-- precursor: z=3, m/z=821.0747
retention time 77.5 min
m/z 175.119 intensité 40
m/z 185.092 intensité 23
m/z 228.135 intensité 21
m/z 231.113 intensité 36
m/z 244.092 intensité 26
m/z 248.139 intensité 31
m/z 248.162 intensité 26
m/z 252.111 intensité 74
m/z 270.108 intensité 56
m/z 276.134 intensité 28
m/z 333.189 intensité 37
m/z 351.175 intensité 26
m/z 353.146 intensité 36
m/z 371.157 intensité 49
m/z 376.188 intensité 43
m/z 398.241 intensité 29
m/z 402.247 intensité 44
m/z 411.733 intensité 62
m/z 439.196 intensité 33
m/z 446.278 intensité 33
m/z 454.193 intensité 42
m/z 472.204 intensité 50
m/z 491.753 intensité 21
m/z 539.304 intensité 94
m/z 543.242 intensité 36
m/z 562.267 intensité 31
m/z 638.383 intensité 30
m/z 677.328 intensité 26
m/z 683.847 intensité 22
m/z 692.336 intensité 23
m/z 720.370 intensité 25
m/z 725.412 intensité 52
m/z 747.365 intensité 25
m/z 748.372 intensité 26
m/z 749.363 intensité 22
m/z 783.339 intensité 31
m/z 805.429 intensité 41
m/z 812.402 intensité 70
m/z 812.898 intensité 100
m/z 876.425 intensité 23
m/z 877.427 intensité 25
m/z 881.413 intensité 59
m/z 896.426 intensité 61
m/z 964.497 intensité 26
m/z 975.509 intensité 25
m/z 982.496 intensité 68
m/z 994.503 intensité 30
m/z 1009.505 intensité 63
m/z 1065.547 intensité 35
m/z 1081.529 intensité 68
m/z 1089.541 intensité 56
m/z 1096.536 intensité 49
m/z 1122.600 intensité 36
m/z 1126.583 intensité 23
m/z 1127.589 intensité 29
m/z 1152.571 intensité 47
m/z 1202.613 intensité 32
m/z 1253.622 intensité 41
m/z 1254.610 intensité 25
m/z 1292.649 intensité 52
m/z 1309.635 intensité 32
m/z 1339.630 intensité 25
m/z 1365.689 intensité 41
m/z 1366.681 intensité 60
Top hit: FGPDTQHLILNENC(+57.02)PSVHNLR, 0.99
PTMs: carbamidomethylation on C14 | Elemental formula: C106H165N33O33S | Monoisotopic mass: 2460.1968 Da | Mass error: +2.2 ppm | Explained intensity: 36% | Bonds covered: 12 of 20 | Source protein: Zinc phosphodiesterase ELAC protein 2 (Elac2, Q80Y81) | Protein positions: 357-377
Ions assigned: y4+ (539.304) | y8+ (982.496) | b9+ (1009.505) | y7++ (411.733) | b8+ (896.426) | internal GPD (270.108) | y6+ (725.412) | y9+ (1096.536) | internal GPDT (371.157) | y3+ (402.247) | b12+ (1365.689) | y7-NH3+ (805.429) | y1+ (175.119) | b10+ (1122.600) | b7+ (783.339) | y5+ (638.383) | y8-H2O+ (964.497) | y11+ (1339.630) | internal PDTQHL (692.336) | y8++ (491.753)

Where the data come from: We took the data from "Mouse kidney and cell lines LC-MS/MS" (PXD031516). Sample source (organism): Mus musculus. Conditions of this sample: genotype: wild type. The enzyme used for digestion was trypsin. Ions fragmented via HCD.